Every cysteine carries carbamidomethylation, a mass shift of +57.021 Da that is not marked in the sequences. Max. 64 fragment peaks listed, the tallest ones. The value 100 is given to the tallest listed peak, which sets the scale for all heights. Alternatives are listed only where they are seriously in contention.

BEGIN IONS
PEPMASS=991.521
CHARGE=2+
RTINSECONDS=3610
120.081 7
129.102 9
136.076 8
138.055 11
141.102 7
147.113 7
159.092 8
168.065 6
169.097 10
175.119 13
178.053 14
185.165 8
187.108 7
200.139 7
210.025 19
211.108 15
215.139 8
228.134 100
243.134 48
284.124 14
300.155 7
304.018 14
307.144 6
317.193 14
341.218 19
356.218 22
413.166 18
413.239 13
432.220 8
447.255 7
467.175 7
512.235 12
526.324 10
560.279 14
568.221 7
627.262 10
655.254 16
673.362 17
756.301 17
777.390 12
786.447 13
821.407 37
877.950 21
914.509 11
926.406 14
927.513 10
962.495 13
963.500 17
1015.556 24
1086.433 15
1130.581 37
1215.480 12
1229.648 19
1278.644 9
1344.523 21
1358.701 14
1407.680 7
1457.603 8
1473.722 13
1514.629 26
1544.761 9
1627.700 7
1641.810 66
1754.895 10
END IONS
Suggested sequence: VQLPADEVDTQLLQDAAR 0.99
Modifications: none | Elemental formula: C84H140N24O31 | Cleavages seen: 15 of 17 | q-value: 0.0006 | Taxon: Homo sapiens | Precursor neutral mass: 1981.027 Da | Residues whose order the peaks leave open: V1-Q2
Peak assignments:
175.12  y1
317.19  y3
432.22  y4
560.28  y5
673.36  y6
786.45  y7
914.51  y8
1015.56  y9
1130.58  y10
1229.65  y11
1358.70  y12
1473.72  y13
1544.76  y14
1641.81  y15
821.41  y15²⁺
1754.90  y16
877.95  y16²⁺
228.13  b2
341.22  b3
211.11  b2-NH3
200.14  a2
141.10  int. PA-CO
169.10  int. PA
284.12  int. PAD
413.17  int. PADE
512.24  int. PADEV
627.26  int. PADEVD

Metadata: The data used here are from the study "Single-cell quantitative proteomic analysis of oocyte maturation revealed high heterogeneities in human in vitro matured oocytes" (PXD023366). The sample was obtained from Homo sapiens. Experimental condition: material: oocyte (single cell); time: germinal vesicle stage; treatment: none (immature). The proteins underwent trypsin digestion. The instrument in this experiment was Q Exactive HF; ions were fragmented by HCD.